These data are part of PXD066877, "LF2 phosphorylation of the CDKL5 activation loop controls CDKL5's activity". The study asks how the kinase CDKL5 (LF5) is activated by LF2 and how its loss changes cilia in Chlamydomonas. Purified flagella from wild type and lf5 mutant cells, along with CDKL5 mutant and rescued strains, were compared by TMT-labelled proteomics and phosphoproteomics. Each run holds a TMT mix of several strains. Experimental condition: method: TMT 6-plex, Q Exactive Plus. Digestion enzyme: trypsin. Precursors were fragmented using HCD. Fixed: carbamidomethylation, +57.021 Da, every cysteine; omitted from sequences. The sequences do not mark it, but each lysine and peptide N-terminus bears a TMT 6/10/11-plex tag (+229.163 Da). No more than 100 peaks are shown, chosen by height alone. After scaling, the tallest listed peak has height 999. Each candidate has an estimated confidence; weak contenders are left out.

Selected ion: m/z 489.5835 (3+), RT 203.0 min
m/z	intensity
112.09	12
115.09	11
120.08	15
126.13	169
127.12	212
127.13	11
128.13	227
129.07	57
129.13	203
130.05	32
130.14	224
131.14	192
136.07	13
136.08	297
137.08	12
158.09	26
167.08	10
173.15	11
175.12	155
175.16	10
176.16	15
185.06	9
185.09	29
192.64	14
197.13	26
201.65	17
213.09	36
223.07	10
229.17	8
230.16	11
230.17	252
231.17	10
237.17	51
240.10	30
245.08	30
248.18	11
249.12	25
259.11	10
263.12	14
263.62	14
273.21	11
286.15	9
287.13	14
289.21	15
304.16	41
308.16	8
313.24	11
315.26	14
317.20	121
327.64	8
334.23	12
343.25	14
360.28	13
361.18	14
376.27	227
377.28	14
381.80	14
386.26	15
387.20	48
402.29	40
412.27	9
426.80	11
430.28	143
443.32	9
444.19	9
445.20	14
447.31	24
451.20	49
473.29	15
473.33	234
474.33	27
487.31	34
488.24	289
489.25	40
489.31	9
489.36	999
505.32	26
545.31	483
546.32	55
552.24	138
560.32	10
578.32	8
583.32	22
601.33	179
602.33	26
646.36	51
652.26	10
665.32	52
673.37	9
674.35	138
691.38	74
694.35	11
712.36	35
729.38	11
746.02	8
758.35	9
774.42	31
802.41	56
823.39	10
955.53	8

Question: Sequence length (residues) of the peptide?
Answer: The peptide is 10 residues long.

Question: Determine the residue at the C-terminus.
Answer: Arginine, R.

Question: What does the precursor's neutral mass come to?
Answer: A neutral mass of 1465.729 Da follows from (m/z − 1.00728) × 3.

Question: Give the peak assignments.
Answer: 112.09: immonium R-NH3; 126.13: reporter; 127.12: reporter; 127.13: reporter; 128.13: reporter; 129.13: reporter; 130.14: reporter; 131.14: reporter; 158.09: y1-NH3; 175.12: y1; 230.17: cleaved tag; 231.17: cleaved tag isotope; 286.15: y2-H2O; 287.13: y2-NH3; 289.21: a1; 304.16: y2; 317.20: b1; 387.20: y3-CH4SO; 402.29: a2; 412.27: b2-H2O; 430.28: b2; 451.20: y3; 488.24: y4-CH4SO; 489.25: y4-CH4SO isotope; 545.31: b3; 546.32: b3 isotope; 552.24: y4; 601.33: y5-CH4SO; 602.33: y5-CH4SO isotope; 646.36: a4; 665.32: y5; 674.35: b4; 729.38: y6-CH4SO; 774.42: a5; 802.41: b5

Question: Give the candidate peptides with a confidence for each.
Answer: SIDEQLTM(ox)ER
Est. probability: 99%